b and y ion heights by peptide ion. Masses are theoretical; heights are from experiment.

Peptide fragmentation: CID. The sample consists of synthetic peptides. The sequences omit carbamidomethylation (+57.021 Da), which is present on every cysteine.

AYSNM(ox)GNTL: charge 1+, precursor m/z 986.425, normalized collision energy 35
322.140 1 b3
347.193 1 y3
404.214 1 y4
436.183 1 b4
551.249 24 y5
583.218 28 b5
640.240 9 b6
665.292 36 y6
752.324 100 y7
754.282 45 b7
855.330 80 b8
915.388 7 y8

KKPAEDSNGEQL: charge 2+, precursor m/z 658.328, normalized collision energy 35
257.197 10 b2
260.160 7 y2
354.250 1 b3
389.203 1 y3
425.287 1 b4
528.751 8 b10^2
554.330 12 b5
592.781 100 b11^2
647.299 15 y6
669.357 12 b6
756.389 3 b7
762.326 1 y7
870.432 5 b8
891.369 1 y8
927.453 4 b9
1056.496 43 b10
1059.459 29 y10
1187.554 7 y11

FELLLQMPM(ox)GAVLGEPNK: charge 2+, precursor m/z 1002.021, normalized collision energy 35
358.208 15 y3
390.202 4 b3
487.251 2 y4
503.286 7 b4
516.263 1 y10^2
544.273 11 y5
616.370 9 b5
630.310 1 y12^2
657.357 17 y6
744.429 12 b6
750.881 4 y14^2
756.425 9 y7
807.423 4 y15^2
827.462 3 y8
863.965 10 y16^2
875.470 35 b7
884.484 9 y9
928.486 1 y17^2
972.522 4 b8
1031.519 1 y10
1119.558 5 b9
1128.572 100 y11
1176.579 2 b10
1247.616 9 b11
1259.612 50 y12
1346.685 12 b12
1387.671 32 y13
1459.769 15 b13
1500.755 18 y14
1516.790 5 b14
1645.833 36 b15
1726.923 1 y16
1742.886 1 b16
1855.966 2 y17
1856.928 2 b17

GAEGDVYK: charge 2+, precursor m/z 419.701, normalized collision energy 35
129.066 23 b2
147.113 13 y1
258.108 14 b3
291.150 4 y5^2
310.176 13 y2
315.130 4 b4
355.671 42 y6^2
391.190 30 y7^2
409.245 10 y3
430.157 2 b5
524.271 9 y4
529.225 13 b6
581.293 58 y5
692.289 14 b7
710.336 100 y6

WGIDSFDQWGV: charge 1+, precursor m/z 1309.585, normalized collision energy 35
472.219 8 b4
489.246 2 y4
559.251 4 b5
604.273 2 y5
706.320 6 b6
751.341 6 y6
821.346 47 b7
838.373 19 y7
949.405 49 b8
953.400 6 y8
1066.484 7 y9
1123.505 8 y10
1135.484 100 b9
1192.506 33 b10

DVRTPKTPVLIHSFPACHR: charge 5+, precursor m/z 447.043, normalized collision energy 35
156.593 4 y2^2
158.074 3 y3^3
175.119 20 y1
186.106 2 b3^2
214.104 1 y5^3
215.103 5 b2
233.138 2 b6^3
236.608 8 y3^2
236.629 8 b4^2
263.127 3 y6^3
272.126 2 y4^2
285.156 5 b5^2
292.138 3 y7^3
299.171 6 b8^3
312.178 41 y2
320.653 64 y5^2
332.194 18 b9^3
349.203 9 b6^2
369.889 9 b10^3
371.204 8 b3
375.519 23 y9^3
394.187 16 y6^2
399.727 24 b7^2
407.584 7 b11^3
413.213 5 y10^3
437.703 99 y7^2
448.253 1 b8^2
453.270 10 b12^3
472.209 86 y3
472.251 86 b4
478.587 100 y12^3
482.281 33 b13^3
506.233 81 y8^2
512.270 47 y13^3
531.303 47 b14^3
543.246 28 y4
554.330 46 b10^2
562.775 24 y9^2
569.304 30 b5
587.319 36 y15^3
587.333 36 b16^3
610.872 25 b11^2
619.317 22 y10^2
640.298 44 y5
668.851 13 y11^2
679.401 6 b12^2
686.363 1 b18^3
697.399 28 b6
717.377 5 y12^2
722.917 2 b13^2
787.367 12 y6
796.451 12 b14^2
798.447 5 b7
844.978 1 b15^2
874.399 6 y7
880.475 2 y15^2
880.496 2 b16^2
895.500 1 b8
960.512 1 b17^2
994.568 1 b9
1011.458 1 y8
1107.652 1 b10
1124.542 1 y9